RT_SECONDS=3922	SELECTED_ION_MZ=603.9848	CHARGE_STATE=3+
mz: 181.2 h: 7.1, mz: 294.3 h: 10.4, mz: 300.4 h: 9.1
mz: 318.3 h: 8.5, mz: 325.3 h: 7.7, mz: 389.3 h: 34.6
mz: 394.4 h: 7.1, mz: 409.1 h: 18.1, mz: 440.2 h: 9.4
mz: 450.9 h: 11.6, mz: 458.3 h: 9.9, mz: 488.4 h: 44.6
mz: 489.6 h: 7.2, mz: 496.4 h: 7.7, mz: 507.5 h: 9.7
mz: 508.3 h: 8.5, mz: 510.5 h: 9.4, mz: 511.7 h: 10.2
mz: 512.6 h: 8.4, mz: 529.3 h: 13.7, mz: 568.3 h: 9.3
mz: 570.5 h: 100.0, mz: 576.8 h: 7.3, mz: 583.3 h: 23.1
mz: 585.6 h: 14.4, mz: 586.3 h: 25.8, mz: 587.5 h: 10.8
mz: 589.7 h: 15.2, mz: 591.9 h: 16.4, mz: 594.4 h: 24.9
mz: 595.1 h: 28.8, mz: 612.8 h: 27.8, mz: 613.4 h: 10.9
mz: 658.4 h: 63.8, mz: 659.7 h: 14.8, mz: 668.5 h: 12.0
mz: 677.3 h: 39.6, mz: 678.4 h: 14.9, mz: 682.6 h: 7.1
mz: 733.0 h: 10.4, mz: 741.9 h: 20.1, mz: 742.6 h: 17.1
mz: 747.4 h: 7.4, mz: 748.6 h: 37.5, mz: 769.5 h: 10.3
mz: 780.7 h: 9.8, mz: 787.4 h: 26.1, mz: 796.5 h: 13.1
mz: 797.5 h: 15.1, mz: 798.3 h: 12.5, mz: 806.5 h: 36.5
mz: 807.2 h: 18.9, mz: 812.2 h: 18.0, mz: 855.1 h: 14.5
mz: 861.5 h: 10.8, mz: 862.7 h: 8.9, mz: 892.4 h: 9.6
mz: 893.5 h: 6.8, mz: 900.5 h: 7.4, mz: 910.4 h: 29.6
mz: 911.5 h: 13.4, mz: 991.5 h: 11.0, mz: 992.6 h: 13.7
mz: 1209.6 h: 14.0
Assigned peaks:
181.2  y1
318.3  y2
389.3  y3
488.4  y4
658.4  y6
787.4  y7
394.4  y7(2+)
900.5  y8
450.9  y8(2+)
612.8  y11(2+)
409.1  y11(3+)
677.3  y12(2+)
741.9  y13(2+)
806.5  y14(2+)
855.1  y15(2+)
570.5  y15(3+)
586.3  b5
796.5  b7
910.4  b8
576.8  b10(2+)
1209.6  b11
769.5  y7-H2O
668.5  y12-H2O(2+)
733.0  y13-H2O(2+)
797.5  y14-H2O(2+)
892.4  b8-H2O
587.5  b5 iso1
893.5  b8-H2O iso1
911.5  b8 iso1
Match: TPEEEPLNLEGLVAHR[Label:13C(6)]
Match probability: 99%
Mass error: -2.1 ppm
Bond coverage: 14 of 15
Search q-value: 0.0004
From protein: Tensin-1 (Tns1, E9Q0S6)
Position in protein: 1015-1030
Taxon: Mus musculus
Measured neutral mass: 1808.933 Da

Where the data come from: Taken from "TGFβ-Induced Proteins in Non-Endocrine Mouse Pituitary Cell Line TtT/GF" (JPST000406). Sample from Mus musculus. Sample conditions: strain: TtT/GF; material: cultured cells; silac mix: vehicle (light) and TGFβ (heavy); fraction: fraction 4. Peptides were generated by digestion with trypsin. Spectra were acquired on LTQ Orbitrap. Low-resolution MS/MS; allow 0.5 m/z on fragment masses.